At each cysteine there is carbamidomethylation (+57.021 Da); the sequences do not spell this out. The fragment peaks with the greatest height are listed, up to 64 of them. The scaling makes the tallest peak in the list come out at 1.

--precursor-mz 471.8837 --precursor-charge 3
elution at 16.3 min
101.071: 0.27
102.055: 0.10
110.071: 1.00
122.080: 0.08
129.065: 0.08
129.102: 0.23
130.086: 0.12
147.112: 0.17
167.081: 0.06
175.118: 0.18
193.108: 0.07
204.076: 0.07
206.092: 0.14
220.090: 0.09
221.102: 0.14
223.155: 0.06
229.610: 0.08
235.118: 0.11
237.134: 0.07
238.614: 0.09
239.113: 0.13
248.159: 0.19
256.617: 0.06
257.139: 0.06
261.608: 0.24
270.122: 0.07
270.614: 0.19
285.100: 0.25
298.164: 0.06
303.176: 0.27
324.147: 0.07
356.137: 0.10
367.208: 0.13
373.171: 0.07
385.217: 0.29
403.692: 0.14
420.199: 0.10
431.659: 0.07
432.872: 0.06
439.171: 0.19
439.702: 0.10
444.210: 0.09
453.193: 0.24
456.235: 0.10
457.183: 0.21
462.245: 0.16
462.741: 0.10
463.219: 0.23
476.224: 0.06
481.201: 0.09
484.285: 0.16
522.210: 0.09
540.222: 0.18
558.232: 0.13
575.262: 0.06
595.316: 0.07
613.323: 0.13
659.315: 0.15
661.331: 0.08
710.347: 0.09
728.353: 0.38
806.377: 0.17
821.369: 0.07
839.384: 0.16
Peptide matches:
#1 HM(ox)ATTQDEVHTK (confidence 99%)
Chemical formula: C57H92N18O22S | Calculated monoisotopic mass: 1412.6354 Da | Explained intensity: 59% | Protein's organism: Homo sapiens
Identified fragments: 101.071 = imm(Q) | 102.055 = imm(E) | 110.071 = imm(H) | 129.102 = y1-H2O+ | 130.086 = y1-NH3+ | 147.112 = y1+ | 220.090 = b4-H2O++ | 221.102 = b2-CH4SO+ | 237.134 = int. VH | 239.113 = int. HT | 248.159 = y2+ | 270.614 = b5-H2O++ | 285.100 = b2+ | 298.164 = y5-H2O++ | 356.137 = b3+ | 367.208 = y3-H2O+ | 385.217 = y3+ | 420.199 = y7-NH3++ | 439.171 = b4-H2O+ | 457.183 = b4+ | 481.201 = int. DEVH | 484.285 = y4+ | 540.222 = b5-H2O+ | 558.232 = b5+ | 595.316 = y5-H2O+ | 613.323 = y5+ | 710.347 = y6-H2O+ | 728.353 = y6+ | 839.384 = y7-NH3+

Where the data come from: Sample species: Homo sapiens. Conditions of this sample: material: colorectal tissue, microdissected cells (FFPE); clinical group: adenoma. Digested with trypsin. Fragmentation was carried out by HCD.